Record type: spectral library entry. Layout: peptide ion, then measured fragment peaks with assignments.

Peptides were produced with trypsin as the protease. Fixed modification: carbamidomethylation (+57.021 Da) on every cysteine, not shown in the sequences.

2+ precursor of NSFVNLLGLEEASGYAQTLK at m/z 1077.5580
164.017;3
180.153;3
200.140;4 "int NL-CO"
202.082;10 "b2"
207.113;5 "int SF-CO"
212.132;3
219.150;4
228.135;5 "int NL"
235.109;6 "int SF"
266.502;4
270.143;4
280.754;4
285.302;4
297.285;4
302.946;4
303.725;4
314.116;5
321.159;4 "a3"
327.202;9 "int VNL"
331.140;17 "b3-H2O"
341.219;5 "int NLL"
349.151;50 "b3"
361.184;5
361.245;7 "y3"
448.219;5 "b4"
472.277;5 "y4-NH3"
474.269;6 "int FVNL"
489.305;7 "y4"
528.216;6
545.241;7 "b5-NH3"
560.339;18 "y5"
562.264;8 "b5"
630.325;6
658.320;16 "b6-NH3"
675.345;17 "b6"
723.401;9 "y6"
743.414;9
780.424;22 "y7"
867.462;24 "y8"
938.492;8 "y9"
958.527;6 "b9"
965.416;6
1049.524;6 "y10-H2O"
1067.535;20 "y10"
1196.596;32 "y11"
1309.675;18 "y12"
1366.686;100 "y13"
1462.764;7 "y14-NH3"
1479.774;42 "y14"
1593.876;7
1706.888;8 "y16"
1707.900;17 "y16 isotope"
2042.597;7
Match confidence: 99%

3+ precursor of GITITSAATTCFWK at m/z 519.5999
120.074;2
120.081;31 "immonium F"
129.102;19 "y1-H2O"
130.086;13 "y1-NH3"
131.081;2 "int SA-CO"
133.043;7 "immonium C(cam)"
133.086;4
136.076;16
142.122;3
143.107;4
143.118;100 "a2"
147.113;19 "y1"
149.045;3
159.077;3 "int SA"
159.092;7 "immonium W"
161.092;3 "int TS-CO"
167.055;7
171.077;6 "int TS-H2O"
171.113;26 "b2"
185.092;2
187.127;3
187.144;61 "int IT-CO"
189.087;2 "int TS"
197.129;3 "int IT-H2O"
215.139;19 "int IT"
242.114;6 "int TSA-H2O"
254.150;4 "b3-H2O"
260.124;2 "int TSA"
267.116;14
272.160;6 "b3"
294.182;3
299.062;29
318.146;3
319.111;3
333.192;13 "y2"
334.154;3 "int FW"
339.237;2
340.133;3
344.976;3
359.028;4
409.153;2 "int TCF"
456.246;2
480.262;9 "y3"
483.259;3
552.329;2
619.334;2
640.289;13 "y4"
641.301;4
718.360;3
736.444;3
741.342;14 "y5"
743.330;2
842.386;17 "y6"
846.402;2
895.418;4 "y7-H2O"
913.422;4 "y7"
962.437;4
966.458;3 "y8-H2O"
984.452;3 "y8"
985.477;3
1053.474;3 "y9-H2O"
1071.514;2
1154.545;4
1172.541;8 "y10"
Match confidence: 99%

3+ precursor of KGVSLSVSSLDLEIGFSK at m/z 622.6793
129.102;35 "y1-H2O"
130.086;17 "y1-NH3"
133.086;6
136.076;19
143.118;21
144.077;10
147.112;30 "y1"
171.113;8
172.071;39
173.129;20
175.119;8
183.149;9
199.180;6
201.124;24
211.144;10
215.140;11
217.138;7
229.118;22
234.145;25 "y2"
240.134;7
243.134;17
250.118;7
278.112;5
285.155;23
294.181;17
300.156;6 "int EIG"
318.111;16
322.188;100
358.162;7 "int DLE"
381.213;7 "y3"
401.220;7
403.182;6 "int SSLD"
437.215;17
438.235;34 "y4"
485.308;8 "b5"
551.319;44 "y5"
554.335;31 "b6-H2O"
572.339;22 "b6"
584.281;10
662.354;9 "y6-H2O"
671.412;27 "b7"
680.363;22 "y6"
683.366;26
740.433;6 "b8-H2O"
758.436;10 "b8"
763.443;5
793.443;24 "y7"
794.424;6
809.447;8
812.390;29
813.409;16
827.460;26 "b9-H2O"
845.474;16 "b9"
846.460;31
847.438;7
899.188;5
908.474;44 "y8"
925.487;8
926.472;7
943.459;7
960.483;39
1073.587;31 "b11"
1082.600;6
1238.005;6
Match confidence: 99%